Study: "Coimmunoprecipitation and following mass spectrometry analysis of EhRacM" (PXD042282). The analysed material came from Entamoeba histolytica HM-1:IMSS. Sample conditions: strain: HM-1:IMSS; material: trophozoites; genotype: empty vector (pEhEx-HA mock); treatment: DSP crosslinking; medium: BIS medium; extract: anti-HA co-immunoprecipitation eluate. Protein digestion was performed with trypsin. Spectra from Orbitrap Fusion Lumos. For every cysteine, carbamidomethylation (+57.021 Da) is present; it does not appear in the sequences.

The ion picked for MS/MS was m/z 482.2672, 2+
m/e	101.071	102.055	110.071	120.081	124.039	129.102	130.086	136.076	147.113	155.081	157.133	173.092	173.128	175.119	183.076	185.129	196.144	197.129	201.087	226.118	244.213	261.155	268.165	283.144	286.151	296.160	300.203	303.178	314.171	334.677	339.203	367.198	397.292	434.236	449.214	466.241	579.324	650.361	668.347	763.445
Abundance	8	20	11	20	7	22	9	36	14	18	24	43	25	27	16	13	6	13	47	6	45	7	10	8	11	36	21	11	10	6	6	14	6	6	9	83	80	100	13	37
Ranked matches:
  EALAIYQR (confidence 99%)
Mass error: +1.4 ppm
Matched intensity: 69%
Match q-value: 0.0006
Organism: Entamoeba histolytica
Precursor neutral mass: 962.520 Da
Peak identities: 101.071 [imm Q], 102.055 [a1], 136.076 [imm Y], 157.133 [internal AL-CO], 173.092 [a2], 175.119 [y1], 183.076 [b2-H2O], 185.129 [internal AL], 201.087 [b2], 286.151 [y2-NH3], 296.160 [b3-H2O], 303.178 [y2], 314.171 [b3], 367.198 [b4-H2O], 449.214 [y3-NH3], 466.241 [y3], 579.324 [y4], 650.361 [y5], 763.445 [y6]